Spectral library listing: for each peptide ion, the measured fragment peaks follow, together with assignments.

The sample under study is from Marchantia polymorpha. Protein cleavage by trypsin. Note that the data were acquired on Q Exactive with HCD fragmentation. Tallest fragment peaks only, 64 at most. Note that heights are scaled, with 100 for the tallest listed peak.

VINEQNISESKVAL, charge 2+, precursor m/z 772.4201
101.071	5	imm(Q)
129.103	42	?
132.102	11	y1
171.113	10	VA internal
185.165	100	a2
203.139	22	y2
213.160	49	b2
216.100	7	NE-CO internal
216.134	28	SK internal
226.083	10	NE-H2O internal
228.135	12	IN internal
243.109	4	QN internal
244.093	28	NE internal
261.120	4	?
302.207	4	y3
327.203	29	b3
354.141	6	NEQ-H2O internal
355.126	4	?
357.175	5	INE internal
372.151	17	NEQ internal
385.170	4	?
386.242	5	SKVA internal
414.198	4	?
428.250	4	a4
430.303	9	y4
432.210	13	SESK internal
439.223	4	b4-NH3
456.246	12	b4
467.227	4	?
469.166	4	?
473.274	5	?
485.235	6	INEQ internal
486.193	8	NEQN internal
513.275	5	?
517.336	16	y5
531.281	15	?
545.295	5	?
554.258	5	?
567.276	4	b5-NH3
582.253	7	?
584.306	10	b5
599.280	13	?
602.315	15	?
644.362	5	?
646.378	6	y6
657.352	4	?
659.337	4	?
681.320	7	b6-NH3
698.348	10	b6
715.400	6	y7-H2O
733.410	31	y7
758.405	7	?
794.405	6	b7-NH3
811.432	12	b7
829.442	5	?
846.497	8	y8
960.537	12	y9
1071.580	5	?
1088.596	8	y10
1112.539	4	?
1129.550	9	?
1200.589	6	?
1217.635	5	y11
1331.685	12	y12
Confidence in the match: 99%

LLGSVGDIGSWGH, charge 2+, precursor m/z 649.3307
102.056	2	?
110.072	12	imm(H)
120.081	2	?
129.103	4	?
136.076	2	?
145.061	3	GS internal
147.113	3	?
156.077	26	y1
157.134	4	?
159.113	4	SV-CO internal
171.113	3	LG internal
185.129	3	?
187.108	2	SV internal
195.088	3	y2-H2O
198.125	2	?
199.181	100	a2
213.099	22	y2
226.119	9	GSV-H2O internal
227.176	40	b2
240.135	6	LGS-H2O internal
243.134	2	?
244.130	4	GSV internal
258.146	6	LGS internal
272.125	2	VGD internal
282.182	2	?
284.197	10	b3
311.209	3	?
326.208	3	?
329.219	4	?
339.204	9	?
343.235	2	a4
353.219	10	b4-H2O
357.213	6	LGSV internal
371.229	6	b4
399.178	14	y3
416.179	2	?
424.294	3	?
442.304	4	?
452.288	3	b5-H2O
486.210	9	y4
511.253	3	?
517.281	2	?
525.221	3	y5-H2O
529.261	3	?
543.232	26	y5
597.783	4	?
598.282	7	?
638.307	2	y6-H2O
646.311	4	?
646.811	11	?
647.312	14	?
655.291	3	?
656.316	17	y6
673.299	3	?
771.343	7	y7
810.357	4	y8-H2O
828.366	39	y8
898.410	2	?
927.434	11	y9
1014.466	7	y10
1053.481	5	y11-H2O
1070.520	3	?
1071.490	38	y11
1184.592	3	?
Confidence in the match: 99%

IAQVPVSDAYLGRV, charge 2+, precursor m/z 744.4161
101.072	45	imm(Q)
102.056	5	?
110.072	5	?
119.621	4	?
120.081	36	?
129.067	4	?
129.103	17	?
136.076	32	imm(Y)
143.118	4	?
147.077	5	?
156.078	5	?
157.061	3	?
157.098	3	?
157.135	8	a2
159.092	9	?
169.135	5	VP-CO internal
173.093	4	?
173.129	6	?
175.072	4	?
175.120	8	?
185.129	15	b2
185.166	10	?
187.109	3	VS internal
197.130	6	VP internal
200.104	10	AQ internal
200.140	10	QV-CO internal
201.089	3	?
201.124	7	?
207.114	3	?
213.161	5	?
216.099	4	?
228.134	9	QV internal
242.152	4	?
244.094	3	?
272.172	5	?
295.167	7	?
298.214	4	?
299.173	7	AQV internal
313.188	71	b3
327.168	3	?
331.209	5	y3
355.133	6	?
367.232	3	?
384.264	10	a4
412.257	9	b4
474.206	7	?
538.794	9	y10^2
569.805	3	?
570.306	4	?
588.328	3	y11^2
643.341	6	y12-H2O^2
678.403	9	y6
716.871	4	?
739.371	3	?
793.415	4	y7
810.908	4	?
880.443	8	y8
886.461	4	?
887.453	3	?
977.501	3	?
1076.578	100	y10
1078.569	7	?
1175.629	8	y11
1176.651	4	?
Confidence in the match: 99%

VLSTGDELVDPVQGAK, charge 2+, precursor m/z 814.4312
101.071	21	imm(Q)
102.275	8	?
110.072	11	?
120.082	25	?
129.102	21	y1-H2O
136.076	12	?
147.114	11	y1
171.077	8	ST-H2O internal
185.165	70	a2
185.178	7	?
188.169	8	?
189.088	9	ST internal
210.027	12	?
213.160	50	b2
215.140	19	?
222.124	9	?
230.115	10	?
231.099	17	?
231.402	8	?
234.125	22	?
247.145	11	?
248.125	16	?
255.900	9	?
262.120	50	?
270.111	10	?
274.105	10	TGD internal
275.173	21	y3
300.192	11	b3
304.689	8	?
333.157	21	?
355.071	10	?
361.144	14	?
361.188	61	?
362.190	65	?
365.223	9	?
400.696	8	?
403.231	13	y4
453.216	18	?
599.353	100	y6
619.359	9	?
714.378	60	y7
926.523	27	y9
1055.561	16	y10
1170.591	12	y11
1227.604	23	y12
1415.684	18	y14
Confidence in the match: 99%

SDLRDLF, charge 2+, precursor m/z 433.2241
101.061	12	?
103.854	6	?
104.071	25	?
109.101	7	?
111.081	7	?
113.060	10	?
115.076	11	?
118.087	6	?
120.081	100	imm(F)
122.082	26	?
123.081	14	?
131.551	6	?
133.086	54	?
136.075	12	?
136.469	7	?
137.060	7	?
137.097	8	?
139.076	7	?
149.024	21	?
152.646	6	?
153.091	9	?
155.108	14	?
157.061	33	?
166.086	66	y1
167.944	6	?
169.086	38	?
175.072	18	a2
177.113	8	?
179.082	17	?
183.103	11	?
185.165	7	?
195.102	10	?
197.118	8	?
201.124	9	?
203.067	15	b2
204.982	6	?
207.077	12	?
216.160	6	?
229.227	7	?
271.060	92	?
272.178	6	?
321.171	8	?
322.458	8	?
336.689	20	?
363.027	8	?
379.214	13	?
385.220	18	DLR internal
393.535	8	?
414.253	9	?
415.193	8	?
415.251	10	?
435.241	9	?
447.996	7	?
470.309	15	?
516.310	9	?
520.550	8	?
548.318	26	?
550.301	15	y4
587.279	47	b5
590.400	9	?
661.407	10	?
663.381	44	y5
700.360	10	b6
778.412	14	y6
Confidence in the match: 98%

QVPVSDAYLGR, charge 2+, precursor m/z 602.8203
101.071	4	a1
108.605	2	?
108.613	5	?
108.724	2	?
116.071	1	?
120.081	2	?
129.066	2	?
129.103	3	?
130.051	1	?
136.076	3	imm(Y)
138.092	5	?
147.077	5	?
155.118	8	?
159.091	4	?
169.134	43	VP-CO internal
171.114	2	LG internal
171.150	5	?
173.092	4	?
175.119	5	y1
182.129	34	?
183.113	42	?
183.150	1	?
197.129	20	VP internal
199.145	1	?
200.140	85	a2
210.124	22	b2-H2O
211.109	6	b2-NH3
215.140	4	?
219.150	1	?
228.135	26	b2
229.117	2	?
232.141	4	y2
244.130	37	?
247.144	6	?
257.125	3	?
258.108	3	?
275.136	2	?
284.161	5	PVS internal
301.189	1	?
308.160	4	b3-NH3
325.188	1	b3
328.190	2	?
345.224	4	y3
357.214	3	?
374.204	1	?
379.236	1	?
399.188	5	PVSD internal
437.166	1	SDAY internal
470.227	2	PVSDA internal
480.252	4	y9-H2O^2
489.257	29	y9^2
508.292	5	y4
546.263	3	?
579.326	21	y5
593.813	4	prec-H2O^2
633.290	2	PVSDAY internal
694.352	8	y6
744.372	1	?
781.385	48	y7
880.453	11	y8
959.485	1	?
960.486	3	y9-NH3
977.507	100	y9
987.473	2	?
Confidence in the match: 99%